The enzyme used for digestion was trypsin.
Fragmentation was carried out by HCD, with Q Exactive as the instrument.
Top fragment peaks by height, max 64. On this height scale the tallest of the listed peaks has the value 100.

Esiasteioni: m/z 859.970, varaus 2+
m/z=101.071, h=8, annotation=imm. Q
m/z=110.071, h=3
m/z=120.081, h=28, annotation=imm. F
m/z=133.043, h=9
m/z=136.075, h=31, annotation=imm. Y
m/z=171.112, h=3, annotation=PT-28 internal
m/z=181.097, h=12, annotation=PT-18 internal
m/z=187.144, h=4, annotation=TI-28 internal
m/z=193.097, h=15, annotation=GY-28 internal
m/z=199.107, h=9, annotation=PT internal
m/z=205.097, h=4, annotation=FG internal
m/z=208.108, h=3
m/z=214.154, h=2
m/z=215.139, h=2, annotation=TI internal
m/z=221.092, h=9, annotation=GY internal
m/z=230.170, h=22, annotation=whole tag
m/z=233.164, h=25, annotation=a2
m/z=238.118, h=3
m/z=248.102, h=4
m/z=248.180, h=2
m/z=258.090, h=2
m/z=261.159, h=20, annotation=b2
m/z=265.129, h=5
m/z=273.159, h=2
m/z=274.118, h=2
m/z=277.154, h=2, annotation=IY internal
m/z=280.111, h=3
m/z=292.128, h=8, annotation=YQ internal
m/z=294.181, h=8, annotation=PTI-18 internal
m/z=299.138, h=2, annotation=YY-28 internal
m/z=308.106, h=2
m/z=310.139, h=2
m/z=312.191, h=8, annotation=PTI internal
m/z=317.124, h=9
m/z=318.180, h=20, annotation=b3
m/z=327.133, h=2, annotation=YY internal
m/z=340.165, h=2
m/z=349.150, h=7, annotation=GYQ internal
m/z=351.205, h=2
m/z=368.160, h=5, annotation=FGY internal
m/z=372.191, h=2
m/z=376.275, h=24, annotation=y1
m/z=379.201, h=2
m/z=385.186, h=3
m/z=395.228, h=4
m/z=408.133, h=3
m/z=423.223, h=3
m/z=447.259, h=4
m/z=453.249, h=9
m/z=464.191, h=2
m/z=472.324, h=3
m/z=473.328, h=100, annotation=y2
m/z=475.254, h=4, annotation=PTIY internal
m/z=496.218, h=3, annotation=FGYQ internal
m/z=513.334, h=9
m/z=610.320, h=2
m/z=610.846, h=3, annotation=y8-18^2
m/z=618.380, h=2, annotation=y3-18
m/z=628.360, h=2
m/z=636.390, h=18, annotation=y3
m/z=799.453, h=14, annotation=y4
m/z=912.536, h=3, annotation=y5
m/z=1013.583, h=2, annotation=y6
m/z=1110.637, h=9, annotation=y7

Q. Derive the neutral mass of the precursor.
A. (m/z − 1.00728) × 2 = 1717.925 Da.

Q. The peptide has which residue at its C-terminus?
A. It is lysine (K).

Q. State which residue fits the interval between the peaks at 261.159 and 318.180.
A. The spacing of 57.021 matches glycine (G), whose residue mass is 57.021.

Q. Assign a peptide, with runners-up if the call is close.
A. LFGYQPTIYYPK(tmt) (very high, 99%)

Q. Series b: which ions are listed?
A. b2 and b3.